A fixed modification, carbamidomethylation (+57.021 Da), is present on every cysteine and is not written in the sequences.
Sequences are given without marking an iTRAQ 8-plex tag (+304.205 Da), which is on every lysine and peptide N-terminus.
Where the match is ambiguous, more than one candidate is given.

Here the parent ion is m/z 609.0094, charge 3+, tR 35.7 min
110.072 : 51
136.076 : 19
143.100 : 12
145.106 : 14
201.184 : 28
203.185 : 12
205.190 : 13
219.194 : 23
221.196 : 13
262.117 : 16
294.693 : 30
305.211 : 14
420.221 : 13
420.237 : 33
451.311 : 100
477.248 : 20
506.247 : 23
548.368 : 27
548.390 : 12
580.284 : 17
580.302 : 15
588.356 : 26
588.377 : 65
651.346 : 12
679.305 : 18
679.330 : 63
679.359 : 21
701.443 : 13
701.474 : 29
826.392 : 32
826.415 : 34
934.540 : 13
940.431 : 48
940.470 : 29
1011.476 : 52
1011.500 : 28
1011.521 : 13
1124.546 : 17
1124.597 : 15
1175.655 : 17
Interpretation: DGMAFNALIHK 0.99
Molecular formula: C68[13C]14H133N21[15N]2O21S | Matched intensity: 56% | Bond coverage: 8 of 10 | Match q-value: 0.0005 | From protein: Spectrin beta chain (SPTBN1, A0ABI7VQT8) | Organism: Felis catus
Marked peaks: 110.072: immonium H, 262.117: internal FN, 294.693: y2 2+, 305.211: cleaved tag, 420.237: b1, 451.311: y1, 580.302: a3, 588.377: y2, 679.330: b4, 679.359: b10-NH3 2+, 701.474: y3, 826.415: b5, 940.431: b6, 1011.476: b7, 1124.546: b8

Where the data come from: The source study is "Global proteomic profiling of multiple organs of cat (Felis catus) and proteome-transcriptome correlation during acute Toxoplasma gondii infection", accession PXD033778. Source organism: Felis catus. Sample conditions: time: 7 days post-infection. The enzyme used for digestion was trypsin. For these measurements the instrument was TripleTOF 5600.